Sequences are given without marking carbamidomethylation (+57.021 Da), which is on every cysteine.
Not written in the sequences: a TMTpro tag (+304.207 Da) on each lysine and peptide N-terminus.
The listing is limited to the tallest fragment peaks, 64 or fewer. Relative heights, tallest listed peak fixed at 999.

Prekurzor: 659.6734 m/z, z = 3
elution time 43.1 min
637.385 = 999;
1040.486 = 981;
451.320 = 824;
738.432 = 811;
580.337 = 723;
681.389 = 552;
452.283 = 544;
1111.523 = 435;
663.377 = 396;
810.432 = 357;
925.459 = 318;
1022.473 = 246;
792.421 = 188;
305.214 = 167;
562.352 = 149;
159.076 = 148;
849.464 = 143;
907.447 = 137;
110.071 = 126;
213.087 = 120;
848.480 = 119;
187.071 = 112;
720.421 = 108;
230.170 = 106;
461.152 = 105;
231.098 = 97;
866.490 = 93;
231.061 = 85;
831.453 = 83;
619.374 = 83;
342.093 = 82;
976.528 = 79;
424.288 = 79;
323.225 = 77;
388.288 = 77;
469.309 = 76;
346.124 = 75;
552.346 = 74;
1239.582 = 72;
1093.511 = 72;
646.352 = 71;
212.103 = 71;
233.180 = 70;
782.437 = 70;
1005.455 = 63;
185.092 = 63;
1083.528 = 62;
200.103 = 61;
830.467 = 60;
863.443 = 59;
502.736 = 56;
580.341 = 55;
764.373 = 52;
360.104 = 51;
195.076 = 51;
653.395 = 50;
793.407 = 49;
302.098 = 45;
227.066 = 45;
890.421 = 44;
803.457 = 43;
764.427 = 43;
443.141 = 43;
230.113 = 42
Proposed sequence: FQTEDDAQTGEK 99%
Modifications: only the fixed ones
Chemical formula: C72[13C]14H135N17[15N]4O31
Calculated mass: 1975.9984 Da
Precursor mass error: -0.0 ppm
Explained intensity: 82%
Bonds covered: 10 of 11
Residues whose order the peaks leave open: G10-E11
Fragment ions: 159.076 -> int(TG), 187.071 -> int(DA), 200.103 -> int(AQ), 212.103 -> int(QT-H2O), 213.087 -> int(TE-H2O), 230.113 -> int(QT), 231.061 -> int(DD), 231.098 -> int(TE), 302.098 -> int(DDA), 305.214 -> whole tag, 342.093 -> int(EDD-H2O), 346.124 -> int(TED), 360.104 -> int(EDD), 424.288 -> a1, 451.320 -> y1, 452.283 -> b1, 461.152 -> int(TEDD), 552.346 -> a2, 562.352 -> y2-H2O, 580.341 -> b2, 619.374 -> y3-H2O, 637.385 -> y3, 653.395 -> a3, 663.377 -> b3-H2O, 681.389 -> b3, 720.421 -> y4-H2O, 738.432 -> y4, 782.437 -> a4, 792.421 -> b4-H2O, 793.407 -> b4-NH3, 810.432 -> b4, 848.480 -> y5-H2O, 849.464 -> y5-NH3, 866.490 -> y5, 907.447 -> b5-H2O, 925.459 -> b5, 1022.473 -> b6-H2O, 1040.486 -> b6, 1083.528 -> a7, 1093.511 -> b7-H2O, 1111.523 -> b7, 1239.582 -> b8

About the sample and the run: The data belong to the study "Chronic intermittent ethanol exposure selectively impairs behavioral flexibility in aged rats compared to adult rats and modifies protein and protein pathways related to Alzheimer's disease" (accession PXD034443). The sample originates from Rattus norvegicus. Sample details: material: hippocampus; time: aged (70 weeks old at start); tmt mix: ethanol gavage and water gavage rats; fraction: 16. Digested with trypsin. Spectra were acquired on Q Exactive HF.